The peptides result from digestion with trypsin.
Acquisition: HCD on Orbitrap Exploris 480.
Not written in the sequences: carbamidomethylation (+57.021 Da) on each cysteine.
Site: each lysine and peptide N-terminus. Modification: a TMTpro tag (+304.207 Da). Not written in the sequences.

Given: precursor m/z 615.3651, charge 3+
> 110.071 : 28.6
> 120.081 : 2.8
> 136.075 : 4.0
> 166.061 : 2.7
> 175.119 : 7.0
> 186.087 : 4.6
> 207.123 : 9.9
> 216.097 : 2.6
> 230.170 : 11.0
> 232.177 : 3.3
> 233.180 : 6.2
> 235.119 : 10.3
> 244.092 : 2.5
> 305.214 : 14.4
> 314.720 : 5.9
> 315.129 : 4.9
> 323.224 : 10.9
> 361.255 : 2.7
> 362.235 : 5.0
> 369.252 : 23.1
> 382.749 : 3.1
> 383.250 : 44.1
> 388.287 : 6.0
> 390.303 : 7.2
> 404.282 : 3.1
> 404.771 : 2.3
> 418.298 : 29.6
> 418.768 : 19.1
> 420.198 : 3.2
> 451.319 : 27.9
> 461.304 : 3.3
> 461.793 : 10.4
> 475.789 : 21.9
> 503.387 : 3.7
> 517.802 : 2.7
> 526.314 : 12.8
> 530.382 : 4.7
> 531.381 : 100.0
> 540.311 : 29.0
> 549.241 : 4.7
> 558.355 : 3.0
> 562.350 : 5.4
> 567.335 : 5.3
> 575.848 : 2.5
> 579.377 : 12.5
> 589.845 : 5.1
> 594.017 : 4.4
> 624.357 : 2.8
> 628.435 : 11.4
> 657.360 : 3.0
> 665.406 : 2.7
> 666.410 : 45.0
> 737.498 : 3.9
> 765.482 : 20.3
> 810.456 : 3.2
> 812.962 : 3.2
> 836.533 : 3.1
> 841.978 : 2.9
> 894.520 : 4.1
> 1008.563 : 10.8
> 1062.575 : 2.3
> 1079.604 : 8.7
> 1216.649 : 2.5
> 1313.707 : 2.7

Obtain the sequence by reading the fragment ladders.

The precursor at m/z 615.3651, charge 3+, has a neutral mass of 1843.073 Da.

Reading from the C-terminal end, the y series starts at water plus a proton (19.018):
y1 451.319: +432.301 = K(+304.21)
y2 579.377: +128.058 = Q
y3 666.410: +87.033 = S
y5 894.520: +228.110 = a gap that could be D + L/I, or E + V, or M + P
y6 1008.563: +114.043 = N
y8 1216.649: +208.086 = a gap that could be A + H
y9 1313.707: +97.058 = P
From the last y ion to the whole peptide (MH+): 530.37 = a gap consistent with L/I + L/I, after taking off the terminal +304.21

b ions, from the N-terminus, starting at a proton (1.007):
b1 418.298: +417.291 = L/I with the terminal +304.21
b2 531.381: +113.083 = L/I
b3 628.435: +97.054 = P
b5 836.533: +208.098 = a gap that could be A + H

Reading, N- to C-terminus: LLP<208.098>N<228.110>SQK (unresolved stretches are given as masses). Any L could be I.

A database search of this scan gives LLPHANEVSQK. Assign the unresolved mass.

HA weighs 208.096, for the gap of 208.098.
EV weighs 228.111, for the gap of 228.110.
Whole peptide: calculated 1843.081 Da, measured 1843.073.

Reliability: 99%
Assigned peaks:
  451.32 y1
  579.38 y2
  666.41 y3
  894.52 y5
  1008.56 y6
  1216.65 y8
  1313.71 y9
  657.36 y9++
  418.30 b1
  531.38 b2
  628.44 b3
  383.25 b4++
  836.53 b5
  418.77 b5++
  475.79 b6++
  540.31 b7++
  589.85 b8++
  562.35 y2-NH3
  624.36 b9-H2O++
  390.30 a1
  503.39 a2
  186.09 internal-AN
  207.12 internal-PH-CO
  216.10 internal-SQ
  235.12 internal-PH
  244.09 internal-NE
  315.13 internal-ANE
  420.20 internal-PHAN
  549.24 internal-PHANE
  110.07 imm H
  305.21 intact tag